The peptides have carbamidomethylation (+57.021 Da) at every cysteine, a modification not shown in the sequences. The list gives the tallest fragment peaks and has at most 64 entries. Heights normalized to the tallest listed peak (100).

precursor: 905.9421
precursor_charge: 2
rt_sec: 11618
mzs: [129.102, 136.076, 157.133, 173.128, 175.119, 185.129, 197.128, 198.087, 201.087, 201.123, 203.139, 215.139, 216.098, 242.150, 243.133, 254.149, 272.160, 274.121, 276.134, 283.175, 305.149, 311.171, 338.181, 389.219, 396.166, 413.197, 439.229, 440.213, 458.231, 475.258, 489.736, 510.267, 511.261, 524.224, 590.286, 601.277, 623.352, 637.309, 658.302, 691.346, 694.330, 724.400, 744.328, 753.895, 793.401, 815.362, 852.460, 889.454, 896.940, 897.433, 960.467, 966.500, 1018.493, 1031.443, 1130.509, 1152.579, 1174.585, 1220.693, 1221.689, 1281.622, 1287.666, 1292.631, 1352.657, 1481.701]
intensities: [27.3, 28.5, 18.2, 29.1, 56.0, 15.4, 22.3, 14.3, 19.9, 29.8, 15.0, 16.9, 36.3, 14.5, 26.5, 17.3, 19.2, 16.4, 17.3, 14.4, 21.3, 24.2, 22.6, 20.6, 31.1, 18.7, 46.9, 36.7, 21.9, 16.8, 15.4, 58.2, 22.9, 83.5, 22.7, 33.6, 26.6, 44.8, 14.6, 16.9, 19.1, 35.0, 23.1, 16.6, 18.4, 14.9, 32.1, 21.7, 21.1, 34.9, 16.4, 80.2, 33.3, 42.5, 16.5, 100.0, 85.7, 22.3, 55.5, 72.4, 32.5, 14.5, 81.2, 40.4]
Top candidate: GASLEAEWNQTLATYR selected as M+1 - 90%
PTMs: none
Formula: C79H120N22O27
Intensity explained: 51%
Backbone bonds with an ion: 13 of 15
Neutral mass: 1809.870 Da (M+1 peak)
Residues the ladder does not order: G1-S3
Fragment matches: 175.119 y(1) +R, 338.181 y(2) +Y, 439.229 y(3) +T, 510.267 y(4) +A, 623.352 y(5) +L, 724.400 y(6) +T, 852.460 y(7) +Q, 966.500 y(8) +N, 1152.579 y(9) +W, 1281.622 y(10) +E, 1352.657 y(11) +A, 1481.701 y(12) +E, 216.098 b(3) +GAS, 658.302 b(7), 198.087 b(3)-H2O, 311.171 b(4)-H2O, 440.213 b(5)-H2O, 157.133 int. LA-CO, 173.128 int. SL-CO, 185.129 int. LA, 197.128 int. TL-H2O, 201.087 int. EA, 201.123 int. SL, 215.139 int. TL, 243.133 int. LE, 254.149 int. ASL-H2O, 272.160 int. ASL, 136.076 immonium Y
Further peaks fit a co-eluting peptide: (pyro)-QFHQIGVEWLGAESAR (2+, m/z 905.95): 396.166 b(3), 524.224 b(4), 590.286 y(6), 637.309 b(5), 694.330 b(6), 793.401 b(7), 889.454 y(8), 1018.493 y(9), 1174.585 y(11), 1287.666 y(12)

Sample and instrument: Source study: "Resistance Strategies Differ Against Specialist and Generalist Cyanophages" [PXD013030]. The sample: organism: Synechococcus; treatment: uninfected. Cleavage enzyme: trypsin. These are HCD spectra acquired on Q Exactive.